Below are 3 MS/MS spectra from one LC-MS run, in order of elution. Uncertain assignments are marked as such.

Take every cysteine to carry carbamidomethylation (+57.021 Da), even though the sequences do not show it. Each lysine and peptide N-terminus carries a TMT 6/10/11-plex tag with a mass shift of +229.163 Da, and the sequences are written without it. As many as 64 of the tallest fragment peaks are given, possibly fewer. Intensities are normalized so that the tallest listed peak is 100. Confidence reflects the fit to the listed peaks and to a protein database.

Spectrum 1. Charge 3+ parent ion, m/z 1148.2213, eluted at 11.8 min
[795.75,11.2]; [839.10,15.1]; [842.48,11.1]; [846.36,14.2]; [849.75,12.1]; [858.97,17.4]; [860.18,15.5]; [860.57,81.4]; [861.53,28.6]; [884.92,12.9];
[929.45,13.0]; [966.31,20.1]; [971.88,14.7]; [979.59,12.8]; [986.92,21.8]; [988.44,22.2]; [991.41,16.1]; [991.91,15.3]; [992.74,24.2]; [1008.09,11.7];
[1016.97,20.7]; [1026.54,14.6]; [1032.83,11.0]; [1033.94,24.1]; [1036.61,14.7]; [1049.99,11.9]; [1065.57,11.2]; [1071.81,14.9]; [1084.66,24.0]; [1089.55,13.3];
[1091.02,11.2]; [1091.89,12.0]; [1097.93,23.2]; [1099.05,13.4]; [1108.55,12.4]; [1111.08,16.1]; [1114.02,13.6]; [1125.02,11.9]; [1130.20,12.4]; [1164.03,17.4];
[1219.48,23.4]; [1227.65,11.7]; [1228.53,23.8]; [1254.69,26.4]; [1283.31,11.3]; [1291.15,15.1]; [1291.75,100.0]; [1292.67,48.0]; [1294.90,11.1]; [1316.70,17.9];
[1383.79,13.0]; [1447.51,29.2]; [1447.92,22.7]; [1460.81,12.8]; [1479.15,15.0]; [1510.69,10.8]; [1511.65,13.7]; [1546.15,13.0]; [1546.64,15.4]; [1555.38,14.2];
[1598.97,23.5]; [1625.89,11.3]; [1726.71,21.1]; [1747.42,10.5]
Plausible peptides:
* QQQQQQQQQQSQQQSQQQQPQSSQGTR at M+2 [possible, 55%]
Fragment ions:
842.48  y8-18 or a5
860.57  y8
861.53  y8 iso1
966.31  y17(2+)
988.44  y9
991.41  b14(2+)
1108.55  b7-18
1254.69  b8
1291.15  b19(2+)
1447.51  b22(2+)
1510.69  b10

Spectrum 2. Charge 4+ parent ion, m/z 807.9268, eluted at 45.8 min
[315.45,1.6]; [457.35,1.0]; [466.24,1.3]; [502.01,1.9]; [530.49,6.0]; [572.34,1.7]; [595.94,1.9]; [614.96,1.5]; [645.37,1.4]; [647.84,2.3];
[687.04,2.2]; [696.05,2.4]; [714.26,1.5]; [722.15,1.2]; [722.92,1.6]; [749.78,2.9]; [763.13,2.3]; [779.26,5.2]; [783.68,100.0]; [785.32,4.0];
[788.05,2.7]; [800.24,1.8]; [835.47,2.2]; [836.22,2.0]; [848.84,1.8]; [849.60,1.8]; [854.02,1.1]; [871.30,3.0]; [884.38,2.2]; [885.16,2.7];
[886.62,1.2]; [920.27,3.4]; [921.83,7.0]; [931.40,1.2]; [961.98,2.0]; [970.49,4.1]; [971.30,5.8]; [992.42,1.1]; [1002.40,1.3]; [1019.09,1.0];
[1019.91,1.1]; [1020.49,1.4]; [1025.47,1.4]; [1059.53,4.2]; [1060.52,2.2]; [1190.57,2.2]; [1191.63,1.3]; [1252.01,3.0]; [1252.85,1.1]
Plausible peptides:
* QVDTEEAGMVTAATASNVKAS[+79.9663]PKR [likely, 75%]
* QVDTEEAGMVTAATAS[+79.9663]NVKASPKR [unlikely, 15%]
The doubt is over which residue is modified.
Taxon: Mus musculus
Fragment ions for the leading candidate:
749.78  y10-98(2+)
763.13  y9(2+)
783.68  parent-98(4+)
785.32  b5-17
835.47  y12-98(2+)
871.30  y13-98(2+)
884.38  y12(2+)
920.27  y13(2+)
921.83  y14-98(2+)
970.49  y14(2+)
971.30  y15-98(2+)
1059.53  b8
1060.52  b8 iso1
1190.57  b9
1191.63  b9 iso1
1252.01  b21-98(2+)

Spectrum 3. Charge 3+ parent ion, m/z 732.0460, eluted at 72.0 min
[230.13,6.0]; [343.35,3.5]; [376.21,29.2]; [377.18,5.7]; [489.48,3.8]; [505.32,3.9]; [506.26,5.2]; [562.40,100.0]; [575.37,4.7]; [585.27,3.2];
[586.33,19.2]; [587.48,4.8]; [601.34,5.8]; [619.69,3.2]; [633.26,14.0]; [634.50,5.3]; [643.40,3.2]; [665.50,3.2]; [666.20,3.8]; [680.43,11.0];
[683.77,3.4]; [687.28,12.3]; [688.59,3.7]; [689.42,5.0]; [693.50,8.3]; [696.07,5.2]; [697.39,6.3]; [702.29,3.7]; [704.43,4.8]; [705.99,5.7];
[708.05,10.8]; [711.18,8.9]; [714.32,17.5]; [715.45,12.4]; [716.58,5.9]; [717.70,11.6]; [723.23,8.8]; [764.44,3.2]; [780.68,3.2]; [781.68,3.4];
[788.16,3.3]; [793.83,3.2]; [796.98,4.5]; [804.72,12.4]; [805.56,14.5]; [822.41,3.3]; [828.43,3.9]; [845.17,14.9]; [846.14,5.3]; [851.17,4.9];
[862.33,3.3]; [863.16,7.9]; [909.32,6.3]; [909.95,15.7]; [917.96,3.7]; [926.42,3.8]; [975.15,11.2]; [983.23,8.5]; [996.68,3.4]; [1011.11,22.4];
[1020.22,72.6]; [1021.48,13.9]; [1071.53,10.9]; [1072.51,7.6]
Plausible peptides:
* LQDEIQN[+0.9840]MKEEMAR [probable, 95%]
Taxon: Mus musculus
Fragment ions:
343.35  b1
506.26  y4
562.40  y7(2+)
586.33  b3
587.48  b3 iso1
697.39  b4-18
804.72  y11(2+)
828.43  b5
845.17  b10(2+)
909.95  b11(2+)
926.42  y13(2+)
975.15  b12(2+)
1071.53  b7
1072.51  b7 iso1

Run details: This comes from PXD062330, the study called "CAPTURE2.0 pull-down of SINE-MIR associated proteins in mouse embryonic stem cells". This one is from Mus musculus. The study asks which proteins associate with MIR (a SINE transposable element family) in mouse embryonic stem cells. Cell lines expressing biotinylated dCas9 with MIR-targeting sgRNAs were used for CAPTURE2.0 biotin pull-down, and the captured proteins were quantified by TMT-labelled mass spectrometry, with the conditions multiplexed in one run. CAPTURE2.0 biotin pull-down eluates digested on S-Trap micro columns, TMTsixplex labelled and pooled; nanoLC on ACQUITY BEH C18 column coupled to Orbitrap Eclipse Tribrid, LC-MS/MS. Experimental condition: strain: embryonic stem cells; material: cells; extract: CAPTURE2.0 biotin pull-down (biotinylated dCas9 with MIR-targeting sgRNAs). Digest: trypsin. Run on Orbitrap Eclipse, fragmented with CID. Fragments were measured at unit resolution, so match them within 0.5 m/z.